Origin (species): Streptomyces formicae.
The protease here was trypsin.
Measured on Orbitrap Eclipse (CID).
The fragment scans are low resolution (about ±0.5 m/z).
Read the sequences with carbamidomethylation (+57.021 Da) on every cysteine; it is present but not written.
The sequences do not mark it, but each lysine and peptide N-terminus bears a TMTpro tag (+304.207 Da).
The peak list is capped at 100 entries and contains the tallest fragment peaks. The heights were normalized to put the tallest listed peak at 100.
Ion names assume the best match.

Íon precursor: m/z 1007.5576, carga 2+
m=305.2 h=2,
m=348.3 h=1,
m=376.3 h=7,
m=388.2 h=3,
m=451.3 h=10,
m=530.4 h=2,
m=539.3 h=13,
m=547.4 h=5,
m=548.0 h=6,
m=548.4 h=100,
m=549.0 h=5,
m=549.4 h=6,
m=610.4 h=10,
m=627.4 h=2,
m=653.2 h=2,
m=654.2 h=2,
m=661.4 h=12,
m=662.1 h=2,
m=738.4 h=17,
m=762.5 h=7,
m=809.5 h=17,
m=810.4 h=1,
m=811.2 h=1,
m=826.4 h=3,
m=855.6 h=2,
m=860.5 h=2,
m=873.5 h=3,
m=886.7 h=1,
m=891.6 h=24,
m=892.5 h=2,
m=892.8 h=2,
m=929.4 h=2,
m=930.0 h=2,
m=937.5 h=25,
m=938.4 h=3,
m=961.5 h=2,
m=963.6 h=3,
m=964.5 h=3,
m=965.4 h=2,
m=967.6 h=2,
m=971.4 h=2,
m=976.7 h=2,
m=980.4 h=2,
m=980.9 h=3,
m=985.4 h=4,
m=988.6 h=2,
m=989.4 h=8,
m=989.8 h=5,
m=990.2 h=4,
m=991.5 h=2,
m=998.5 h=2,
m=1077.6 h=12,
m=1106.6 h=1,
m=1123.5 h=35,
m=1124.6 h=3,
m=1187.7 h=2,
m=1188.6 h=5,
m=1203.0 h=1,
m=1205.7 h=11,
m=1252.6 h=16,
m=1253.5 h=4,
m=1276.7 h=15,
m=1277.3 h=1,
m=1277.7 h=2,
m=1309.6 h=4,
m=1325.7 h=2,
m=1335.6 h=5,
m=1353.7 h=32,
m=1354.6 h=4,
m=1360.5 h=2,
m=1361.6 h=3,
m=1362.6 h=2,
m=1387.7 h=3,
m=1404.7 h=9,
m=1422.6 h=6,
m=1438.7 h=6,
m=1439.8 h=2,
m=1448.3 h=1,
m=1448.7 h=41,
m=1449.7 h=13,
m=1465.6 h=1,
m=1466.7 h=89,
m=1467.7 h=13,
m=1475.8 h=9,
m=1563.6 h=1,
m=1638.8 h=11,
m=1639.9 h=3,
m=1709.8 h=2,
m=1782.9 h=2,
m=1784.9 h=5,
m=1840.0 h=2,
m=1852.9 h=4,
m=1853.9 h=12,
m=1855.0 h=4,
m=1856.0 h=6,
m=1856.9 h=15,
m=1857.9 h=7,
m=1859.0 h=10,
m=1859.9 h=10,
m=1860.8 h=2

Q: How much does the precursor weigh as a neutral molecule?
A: The m/z less the proton mass (1.00728), all multiplied by 2, is 2013.101 Da.

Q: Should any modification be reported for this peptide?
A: Negative.

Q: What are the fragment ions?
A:
y(1) +K 451.3
y(2) +P 548.4
y(3) +L 661.4
y(4) +T 762.5
y(5) +E 891.6
y(7) +AD 1077.6
y(8) +Q 1205.7
y(9) +A 1276.7
y(10) +Q 1404.7
y(11) +A 1475.8
y(12) +Y 1638.8
b(1) +A 376.3
b(2) +Y 539.3
b(3) +A 610.4
b(4) +Q 738.4
b(5) +A 809.5
b(6) +Q 937.5
b(8) +AD 1123.5
b(9) +E 1252.6
b(10) +T 1353.7
b(11) +L 1466.7
y(5)-18 873.5
y(6)-18 988.6
y(8)-18 1187.7
y(8)-17 1188.6
y(10)-17 1387.7
b(10)-18 1335.6
b(11)-18 1448.7
a(1) 348.3
a(11) 1438.7
b(5) 13C 810.4
y(5) 13C 892.5
b(6) 13C 938.4
b(8) 13C 1124.6
b(9) 13C 1253.5
b(10) 13C 1354.6
b(11) 13C 1467.7
y(12) 13C 1639.9

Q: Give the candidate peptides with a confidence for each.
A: {"AYAQAQADETLPK": "99%"}

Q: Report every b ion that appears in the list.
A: b1, b2, b3, b4, b5, b6, b8, b9, b10 and b11.

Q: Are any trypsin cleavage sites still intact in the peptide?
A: None present.

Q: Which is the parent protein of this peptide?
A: Ferrous iron transport periplasmic protein EfeO, contains peptidase-M75 domain and (Frequently) cupredoxin-like domain (KY5_2273, A0A291Q6D4), residues 150 to 162.